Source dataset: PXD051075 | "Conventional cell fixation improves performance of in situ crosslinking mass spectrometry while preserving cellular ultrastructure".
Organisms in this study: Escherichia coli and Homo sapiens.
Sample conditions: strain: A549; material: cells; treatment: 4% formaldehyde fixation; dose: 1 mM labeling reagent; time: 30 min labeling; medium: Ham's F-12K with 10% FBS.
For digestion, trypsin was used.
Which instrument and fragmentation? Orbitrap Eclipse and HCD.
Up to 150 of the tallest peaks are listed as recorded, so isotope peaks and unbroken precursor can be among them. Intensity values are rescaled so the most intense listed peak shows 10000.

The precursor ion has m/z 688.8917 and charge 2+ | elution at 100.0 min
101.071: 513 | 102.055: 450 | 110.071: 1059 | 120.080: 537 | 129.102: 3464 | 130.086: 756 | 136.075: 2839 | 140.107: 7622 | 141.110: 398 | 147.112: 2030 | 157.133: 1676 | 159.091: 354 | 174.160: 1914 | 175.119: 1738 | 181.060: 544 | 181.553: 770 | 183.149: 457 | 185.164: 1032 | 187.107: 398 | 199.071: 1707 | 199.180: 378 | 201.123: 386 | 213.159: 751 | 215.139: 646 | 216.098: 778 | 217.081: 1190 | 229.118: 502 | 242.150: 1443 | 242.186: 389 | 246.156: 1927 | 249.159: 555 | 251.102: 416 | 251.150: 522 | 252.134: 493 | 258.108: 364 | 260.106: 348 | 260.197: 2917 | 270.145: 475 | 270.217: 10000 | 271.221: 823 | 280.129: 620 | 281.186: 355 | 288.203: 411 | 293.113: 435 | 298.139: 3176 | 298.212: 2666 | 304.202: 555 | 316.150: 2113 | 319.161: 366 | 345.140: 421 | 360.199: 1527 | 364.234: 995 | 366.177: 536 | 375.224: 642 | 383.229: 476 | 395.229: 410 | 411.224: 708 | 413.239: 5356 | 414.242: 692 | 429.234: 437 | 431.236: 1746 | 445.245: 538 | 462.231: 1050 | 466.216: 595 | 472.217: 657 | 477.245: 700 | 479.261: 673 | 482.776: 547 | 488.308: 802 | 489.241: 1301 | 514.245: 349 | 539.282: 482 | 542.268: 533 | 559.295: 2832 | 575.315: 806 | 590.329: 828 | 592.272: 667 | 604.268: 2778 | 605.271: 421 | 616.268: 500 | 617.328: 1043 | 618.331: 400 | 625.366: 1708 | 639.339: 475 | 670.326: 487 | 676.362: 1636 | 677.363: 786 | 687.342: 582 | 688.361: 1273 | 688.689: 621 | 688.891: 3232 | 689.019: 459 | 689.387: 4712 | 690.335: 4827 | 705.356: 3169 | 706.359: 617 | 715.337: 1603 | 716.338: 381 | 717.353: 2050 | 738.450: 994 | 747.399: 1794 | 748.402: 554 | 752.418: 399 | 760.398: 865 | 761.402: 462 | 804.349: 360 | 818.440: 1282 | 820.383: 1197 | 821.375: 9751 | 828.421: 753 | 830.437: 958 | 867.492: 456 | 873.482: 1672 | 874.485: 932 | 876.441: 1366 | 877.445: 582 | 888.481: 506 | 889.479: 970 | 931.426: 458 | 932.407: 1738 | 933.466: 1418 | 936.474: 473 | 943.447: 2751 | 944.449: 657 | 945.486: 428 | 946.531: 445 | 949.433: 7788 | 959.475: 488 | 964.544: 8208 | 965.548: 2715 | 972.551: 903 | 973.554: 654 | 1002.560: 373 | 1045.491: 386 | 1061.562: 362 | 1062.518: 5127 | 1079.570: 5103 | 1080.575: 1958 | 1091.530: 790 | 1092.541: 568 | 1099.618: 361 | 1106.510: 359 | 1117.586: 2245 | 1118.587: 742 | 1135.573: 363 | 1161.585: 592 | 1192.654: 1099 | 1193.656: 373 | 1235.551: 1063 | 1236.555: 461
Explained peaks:
102.055	imm E
110.071	imm H
129.102	y1-H2O
130.086	y1-NH3
147.112	y1
157.133	a1
242.186	y2-H2O
260.197	y2
270.217	a2
271.221	a2 iso1
281.186	b2-NH3
298.212	b2
364.234	int. LHL
366.177	int. HLD
375.224	y3
395.229	b3-H2O
413.239	b3
414.242	b3 iso1
445.245	b7++
477.245	int. PELH
479.261	int. LHLD
482.776	y8++
488.308	y4
559.295	b9++
590.329	int. PELHL
625.366	y5
639.339	b5
688.891	parent++
689.387	parent++ iso1
705.356	int. PELHLD
706.359	int. PELHLD iso1
738.450	y6
752.418	b6
867.492	y7
889.479	b7
946.531	y8-H2O
964.544	y8
965.548	y8 iso1
1002.560	b8
1061.562	y9-H2O
1079.570	y9
1080.575	y9 iso1
1117.586	b9
1118.587	b9 iso1
1192.654	y10
1193.656	y10 iso1
Candidate: K[Propionyl]LDPELHLDIK (90%)
PTMs: propionylation on K1
Calculated monoisotopic mass: 1375.7711 Da
Intensity explained: 40%
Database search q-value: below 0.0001
Protein match: Interleukin enhancer-binding factor 2 (ILF2, Q12905)